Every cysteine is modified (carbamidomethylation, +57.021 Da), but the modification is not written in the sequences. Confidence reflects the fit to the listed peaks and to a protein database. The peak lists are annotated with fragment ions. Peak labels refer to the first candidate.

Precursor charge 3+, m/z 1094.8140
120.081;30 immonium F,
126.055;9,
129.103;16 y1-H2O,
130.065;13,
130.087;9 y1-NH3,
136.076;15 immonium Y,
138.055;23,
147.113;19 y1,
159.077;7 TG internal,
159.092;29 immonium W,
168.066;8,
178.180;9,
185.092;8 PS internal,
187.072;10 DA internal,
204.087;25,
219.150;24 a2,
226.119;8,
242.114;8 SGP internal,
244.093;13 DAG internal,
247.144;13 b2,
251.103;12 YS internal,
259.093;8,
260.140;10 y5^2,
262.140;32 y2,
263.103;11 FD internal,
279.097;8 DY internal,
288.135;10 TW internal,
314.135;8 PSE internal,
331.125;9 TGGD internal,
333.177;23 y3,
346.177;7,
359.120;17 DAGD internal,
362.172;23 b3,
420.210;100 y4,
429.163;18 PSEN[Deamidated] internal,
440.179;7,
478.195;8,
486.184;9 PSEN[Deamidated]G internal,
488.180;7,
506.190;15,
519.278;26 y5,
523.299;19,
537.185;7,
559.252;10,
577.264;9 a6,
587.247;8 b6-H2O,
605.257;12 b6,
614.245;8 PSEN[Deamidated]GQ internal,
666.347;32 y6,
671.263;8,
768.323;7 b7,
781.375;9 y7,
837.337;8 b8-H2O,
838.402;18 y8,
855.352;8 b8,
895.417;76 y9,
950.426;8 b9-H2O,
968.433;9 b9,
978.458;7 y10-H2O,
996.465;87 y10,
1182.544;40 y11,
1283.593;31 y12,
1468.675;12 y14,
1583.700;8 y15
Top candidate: VFDAGDYSLLCSGPSEN[Deamidated]GQTWTGGDFVSADK as its M+1 isotope
Estimated probability: 90%
Modified residues: deamidation on N17
Explained intensity: 83%
Neutral mass: 3281.420 Da (M+1 peak)
Stretches of unproven order: V1-F2, A4-D6, L10-E16, G18-Q19

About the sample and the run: Conditions of this sample: organism: Mus musculus; material: brain; treatment: hexosaminidase. The protease here was trypsin. Instrument = Orbitrap Fusion Lumos; fragmentation = HCD.